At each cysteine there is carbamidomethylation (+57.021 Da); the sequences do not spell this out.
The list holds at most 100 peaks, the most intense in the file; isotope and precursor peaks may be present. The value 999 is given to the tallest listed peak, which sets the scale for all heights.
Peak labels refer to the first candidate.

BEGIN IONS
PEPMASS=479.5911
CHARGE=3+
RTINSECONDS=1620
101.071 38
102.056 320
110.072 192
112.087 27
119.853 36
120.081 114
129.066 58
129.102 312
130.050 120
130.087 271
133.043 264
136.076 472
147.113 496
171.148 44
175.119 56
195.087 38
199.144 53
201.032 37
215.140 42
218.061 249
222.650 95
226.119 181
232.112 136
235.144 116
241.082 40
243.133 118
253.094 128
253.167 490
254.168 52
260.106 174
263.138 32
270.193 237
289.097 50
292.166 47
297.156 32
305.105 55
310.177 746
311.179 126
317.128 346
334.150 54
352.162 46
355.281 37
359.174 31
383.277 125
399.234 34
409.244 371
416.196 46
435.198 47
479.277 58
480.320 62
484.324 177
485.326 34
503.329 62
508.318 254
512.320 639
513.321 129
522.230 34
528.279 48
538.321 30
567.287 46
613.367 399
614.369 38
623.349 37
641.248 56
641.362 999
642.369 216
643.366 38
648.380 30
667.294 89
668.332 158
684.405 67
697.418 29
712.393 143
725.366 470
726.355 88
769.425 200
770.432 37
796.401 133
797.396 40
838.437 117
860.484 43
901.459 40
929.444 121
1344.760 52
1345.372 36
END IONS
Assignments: b5 641.362; y2 310.177; b4 512.320; y1 147.113; b2-17 253.167; Imm-Y 136.076; y6 725.366; a5 613.367; y3 409.244; internal GCV 317.128; Imm-E 102.056; y1-18 129.102; y1-17 130.087; Imm-C(cam) 133.043; y4 508.318; internal GC 218.061; b2 270.193; b5 iso1 642.369; b7 769.425; a4 484.324; internal CV 260.106; b6 712.393; internal CV-28 232.112; y7 796.401; b4 iso1 513.321; y2 iso1 311.179; b3 383.277; b8 929.444; internal LE 243.133; internal VY-28 235.144; a6 684.405; internal AG 129.066; internal VV 199.144; b2-17 iso1 254.168; internal AGC 289.097; internal RLEE 528.279; y2-18 292.166; internal GCVV 416.196; internal VV-28 171.148; internal LE-28 215.140; a8 901.459; a5 iso1 614.369; internal AG-28 101.071; a3 355.281; b5-18 623.349; b7 iso1 770.432; internal RLE 399.234; a4 iso1 485.326; internal VY 263.138; internal CVV 359.174; Imm-R-17 112.087
Peptide call: LRLEEAGCVVYK (confidence 0.99)
Molecular formula: C63H105N17O19S
Bond coverage: 10 of 11
Protein match: NAD-specific glutamate dehydrogenase (SMACR_01896, A0A8S8ZTD9)
Neutral mass: 1435.751 Da
Residues the ladder does not order: L1-R2

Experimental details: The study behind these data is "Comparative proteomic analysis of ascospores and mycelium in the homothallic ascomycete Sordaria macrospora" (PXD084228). Taxonomy: Sordaria macrospora. Recorded for this sample: genotype: wild type; medium: SWG medium. The proteins underwent trypsin digestion. The instrument in this experiment was Q Exactive HF; ions were fragmented by HCD.